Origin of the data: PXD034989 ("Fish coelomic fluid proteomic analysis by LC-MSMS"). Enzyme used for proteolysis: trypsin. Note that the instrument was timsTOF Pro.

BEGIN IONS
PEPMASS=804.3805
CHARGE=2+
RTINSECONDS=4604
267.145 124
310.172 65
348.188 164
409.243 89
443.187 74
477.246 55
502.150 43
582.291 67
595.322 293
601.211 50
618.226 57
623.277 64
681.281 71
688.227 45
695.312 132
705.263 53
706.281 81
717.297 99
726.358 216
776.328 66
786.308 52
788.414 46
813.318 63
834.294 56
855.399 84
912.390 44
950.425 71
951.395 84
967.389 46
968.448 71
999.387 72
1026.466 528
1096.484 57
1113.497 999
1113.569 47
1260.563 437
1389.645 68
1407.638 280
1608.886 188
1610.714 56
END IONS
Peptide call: TVFFSGNEMWVYK
Conf.: 99%
PTMs: none
Elemental formula: C77H106N16O20S
Calculated mass: 1606.7490 Da
Matched intensity: 67%
From protein: 72 kDa type IV collagenase (mmp2, A0A8D0AE46)
Precursor neutral mass: 1606.746 Da
Order taken from the database: T1-V2, G6-N7, Y12-K13
Peak identities: 310.172 y2; 409.243 y3; 595.322 y4; 726.358 y5; 855.399 y6; 1026.466 y8; 1113.497 y9; 1260.563 y10; 1407.638 y11; 348.188 b3; 582.291 b5; 1096.484 y9-NH3; 1389.645 y11-H2O; 695.312 y11-H2O(2+); 477.246 b4-H2O